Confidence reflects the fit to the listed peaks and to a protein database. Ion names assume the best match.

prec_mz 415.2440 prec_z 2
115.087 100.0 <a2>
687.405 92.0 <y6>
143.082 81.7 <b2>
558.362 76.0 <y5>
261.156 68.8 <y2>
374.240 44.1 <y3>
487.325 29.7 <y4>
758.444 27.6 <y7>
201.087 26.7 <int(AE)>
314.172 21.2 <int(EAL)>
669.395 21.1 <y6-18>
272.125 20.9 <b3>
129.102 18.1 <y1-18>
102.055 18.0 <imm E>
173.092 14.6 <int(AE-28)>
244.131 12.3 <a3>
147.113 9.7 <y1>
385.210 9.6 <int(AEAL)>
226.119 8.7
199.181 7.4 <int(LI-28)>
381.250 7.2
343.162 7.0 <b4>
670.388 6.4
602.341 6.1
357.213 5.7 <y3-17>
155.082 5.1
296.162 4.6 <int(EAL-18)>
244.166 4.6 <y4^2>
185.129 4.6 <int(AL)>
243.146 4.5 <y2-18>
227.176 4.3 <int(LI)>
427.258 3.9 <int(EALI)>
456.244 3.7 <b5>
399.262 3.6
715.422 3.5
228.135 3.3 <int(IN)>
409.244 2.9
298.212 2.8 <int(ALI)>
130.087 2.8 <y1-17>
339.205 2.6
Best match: AAEALINK (0.99)
PTMs: none; Monoisotopic mass: 828.4705 Da; Observed mass: 828.473 Da; Order not fixed by the main ion series: none

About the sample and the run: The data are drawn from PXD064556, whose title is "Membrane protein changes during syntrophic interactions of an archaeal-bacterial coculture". The study's record names Nitratidesulfovibrio vulgaris str. Hildenborough and Methanococcus maripaludis S2. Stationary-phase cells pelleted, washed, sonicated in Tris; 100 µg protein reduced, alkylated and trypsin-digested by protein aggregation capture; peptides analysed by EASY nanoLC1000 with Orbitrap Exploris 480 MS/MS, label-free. Recorded for this sample: treatment: monoculture; material: whole cells; medium: CCMA medium, anaerobic, 37 °C; time: stationary phase. Enzyme used for proteolysis: trypsin. The measurements used Orbitrap Exploris 480 as the mass spectrometer and HCD for fragmentation.